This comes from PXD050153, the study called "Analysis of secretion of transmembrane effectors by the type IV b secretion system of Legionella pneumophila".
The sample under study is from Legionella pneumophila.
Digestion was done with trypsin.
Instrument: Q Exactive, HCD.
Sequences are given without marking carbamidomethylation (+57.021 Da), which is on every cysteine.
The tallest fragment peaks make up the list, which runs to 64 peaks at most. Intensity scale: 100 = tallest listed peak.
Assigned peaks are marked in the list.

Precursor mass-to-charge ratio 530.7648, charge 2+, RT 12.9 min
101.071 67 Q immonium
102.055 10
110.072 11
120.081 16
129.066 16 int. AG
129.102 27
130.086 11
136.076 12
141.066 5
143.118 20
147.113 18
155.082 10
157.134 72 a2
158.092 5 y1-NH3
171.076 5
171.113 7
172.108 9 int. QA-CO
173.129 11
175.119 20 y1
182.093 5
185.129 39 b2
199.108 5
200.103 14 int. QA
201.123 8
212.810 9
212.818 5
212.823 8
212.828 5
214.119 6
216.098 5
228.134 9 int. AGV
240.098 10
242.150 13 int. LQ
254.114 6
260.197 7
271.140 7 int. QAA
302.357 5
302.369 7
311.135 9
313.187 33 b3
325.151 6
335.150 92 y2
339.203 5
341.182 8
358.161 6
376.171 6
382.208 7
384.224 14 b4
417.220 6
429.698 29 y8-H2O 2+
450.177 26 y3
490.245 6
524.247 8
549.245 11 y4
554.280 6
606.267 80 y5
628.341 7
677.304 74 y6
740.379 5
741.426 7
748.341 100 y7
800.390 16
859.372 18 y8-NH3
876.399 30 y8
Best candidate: ALQAAGVDCR
Confidence in the match: very high
Not ruled out: none
PTMs: only the fixed ones
Elemental formula: C42H73N15O15S
Monoisotopic mass: 1059.5131 Da
Precursor error: +1.8 ppm
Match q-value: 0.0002
Protein: Carbamoyl phosphate synthase large chain (carB, A0AAN5KRW8)
Location: 978-987
Stretches of unproven order: A1-L2